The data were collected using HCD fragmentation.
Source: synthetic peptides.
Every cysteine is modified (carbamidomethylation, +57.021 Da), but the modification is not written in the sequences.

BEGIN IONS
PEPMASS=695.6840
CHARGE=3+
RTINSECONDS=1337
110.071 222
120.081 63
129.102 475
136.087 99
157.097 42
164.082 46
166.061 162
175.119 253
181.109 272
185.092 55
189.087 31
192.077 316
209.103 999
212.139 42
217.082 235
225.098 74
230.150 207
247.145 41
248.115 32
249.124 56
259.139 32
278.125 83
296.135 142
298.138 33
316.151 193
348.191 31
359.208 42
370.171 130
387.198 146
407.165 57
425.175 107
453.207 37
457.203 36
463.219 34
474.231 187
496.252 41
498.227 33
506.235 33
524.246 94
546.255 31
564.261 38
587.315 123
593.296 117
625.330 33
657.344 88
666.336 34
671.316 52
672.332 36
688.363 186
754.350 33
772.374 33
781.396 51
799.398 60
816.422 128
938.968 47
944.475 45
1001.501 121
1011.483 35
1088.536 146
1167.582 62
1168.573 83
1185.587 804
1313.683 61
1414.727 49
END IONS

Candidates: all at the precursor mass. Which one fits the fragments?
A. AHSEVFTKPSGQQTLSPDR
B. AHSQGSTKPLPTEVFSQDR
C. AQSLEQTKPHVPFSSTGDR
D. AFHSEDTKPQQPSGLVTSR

A, i.e. AHSEVFTKPSGQQTLSPDR.

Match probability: 0.99
Peak assignments:
110.071 → Imm-H
120.081 → Imm-F
157.097 → internal PS-CO
175.119 → y1
181.109 → a2
185.092 → internal PS
189.087 → internal SE-CO
209.103 → b2
212.139 → internal TK-H2O
217.082 → internal SE
225.098 → internal HS
230.150 → internal TK
247.145 → internal VF
249.124 → internal FT
278.125 → b3-H2O
296.135 → b3
298.138 → internal SEV-H2O
316.151 → internal SEV
348.191 → internal VFT
370.171 → y3-NH3
387.198 → y3
407.165 → b4-H2O
425.175 → b4
453.207 → internal HSEV
457.203 → y4-NH3
463.219 → internal SEVF
474.231 → y4
496.252 → a5
498.227 → internal PSGQQ
506.235 → b5-H2O
524.246 → b5
587.315 → y5
593.296 → y11²⁺
657.344 → y12²⁺
671.316 → b6
688.363 → y6
754.350 → b7-H2O
781.396 → y14²⁺
799.398 → y7-NH3
816.422 → y7
938.968 → y17²⁺
944.475 → y8
1001.501 → y9
1088.536 → y10
1167.582 → y11-H2O
1185.587 → y11
1313.683 → y12
1414.727 → y13